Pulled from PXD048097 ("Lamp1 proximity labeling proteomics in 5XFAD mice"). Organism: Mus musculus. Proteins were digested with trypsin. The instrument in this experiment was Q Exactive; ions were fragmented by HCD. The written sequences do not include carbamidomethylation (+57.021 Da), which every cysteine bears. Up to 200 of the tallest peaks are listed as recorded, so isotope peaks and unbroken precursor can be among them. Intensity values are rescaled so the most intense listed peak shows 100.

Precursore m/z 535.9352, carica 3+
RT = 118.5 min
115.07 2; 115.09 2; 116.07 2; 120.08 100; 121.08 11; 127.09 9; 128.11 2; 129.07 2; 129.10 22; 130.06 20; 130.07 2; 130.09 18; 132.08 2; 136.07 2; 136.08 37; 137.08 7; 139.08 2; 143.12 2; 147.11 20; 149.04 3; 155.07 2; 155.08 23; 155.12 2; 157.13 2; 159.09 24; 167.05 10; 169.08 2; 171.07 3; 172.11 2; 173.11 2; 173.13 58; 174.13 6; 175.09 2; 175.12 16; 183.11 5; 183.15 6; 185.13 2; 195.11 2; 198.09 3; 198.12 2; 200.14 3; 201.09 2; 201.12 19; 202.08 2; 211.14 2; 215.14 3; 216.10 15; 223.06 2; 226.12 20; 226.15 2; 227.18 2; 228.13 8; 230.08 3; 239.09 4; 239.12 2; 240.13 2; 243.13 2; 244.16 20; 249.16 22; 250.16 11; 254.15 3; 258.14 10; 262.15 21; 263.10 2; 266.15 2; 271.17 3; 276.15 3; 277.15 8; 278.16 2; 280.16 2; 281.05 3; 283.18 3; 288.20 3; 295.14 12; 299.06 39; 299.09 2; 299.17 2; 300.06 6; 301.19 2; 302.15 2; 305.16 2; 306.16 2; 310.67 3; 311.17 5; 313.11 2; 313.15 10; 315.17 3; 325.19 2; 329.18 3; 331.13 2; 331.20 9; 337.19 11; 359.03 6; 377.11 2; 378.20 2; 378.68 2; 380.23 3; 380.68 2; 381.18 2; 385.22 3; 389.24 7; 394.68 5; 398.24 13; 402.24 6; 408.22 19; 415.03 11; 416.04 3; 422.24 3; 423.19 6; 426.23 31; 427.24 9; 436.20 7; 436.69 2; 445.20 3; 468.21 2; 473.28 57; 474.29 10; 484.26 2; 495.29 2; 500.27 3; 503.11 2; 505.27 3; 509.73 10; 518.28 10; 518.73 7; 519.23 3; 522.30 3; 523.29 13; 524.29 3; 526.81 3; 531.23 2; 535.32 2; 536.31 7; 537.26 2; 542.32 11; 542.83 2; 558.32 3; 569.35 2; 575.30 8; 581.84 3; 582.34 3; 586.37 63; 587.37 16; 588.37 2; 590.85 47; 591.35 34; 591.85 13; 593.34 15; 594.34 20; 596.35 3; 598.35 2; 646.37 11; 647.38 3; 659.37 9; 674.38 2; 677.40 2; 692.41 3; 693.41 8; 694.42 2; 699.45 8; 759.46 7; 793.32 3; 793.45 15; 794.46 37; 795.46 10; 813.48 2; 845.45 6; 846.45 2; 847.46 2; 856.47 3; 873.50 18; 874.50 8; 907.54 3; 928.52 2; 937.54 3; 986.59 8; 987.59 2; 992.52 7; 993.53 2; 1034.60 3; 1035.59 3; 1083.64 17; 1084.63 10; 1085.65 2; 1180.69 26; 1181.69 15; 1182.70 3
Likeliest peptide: SLNSEM(ox)DNILANLR
ID confidence: 99%
Modifications: oxidation on M6
Calculated monoisotopic mass: 1604.7828 Da
Precursor mass error: +0.6 ppm
Matched intensity: 18%
Backbone bonds with an ion: 10 of 13
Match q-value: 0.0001
Protein match: Trifunctional enzyme subunit alpha, mitochondrial (Hadha, Q8BMS1)
Residues: 647-660
Protein's organism: Mus musculus
Measured neutral mass: 1604.784 Da
Stretches of unproven order: S1-L2, S4-M6
Assigned peaks:
m/z 175.12: y1
m/z 288.20: y2
m/z 402.24: y3
m/z 473.28: y4
m/z 586.37: y5
m/z 699.45: y6
m/z 813.48: y7
m/z 928.52: y8
m/z 201.12: b2
m/z 315.17: b3
m/z 271.17: y2-NH3
m/z 385.22: y3-NH3
m/z 183.11: b2-H2O
m/z 173.13: a2
m/z 174.13: a2+i
m/z 474.29: y4+i
m/z 587.37: y5+i
m/z 588.37: y5+2i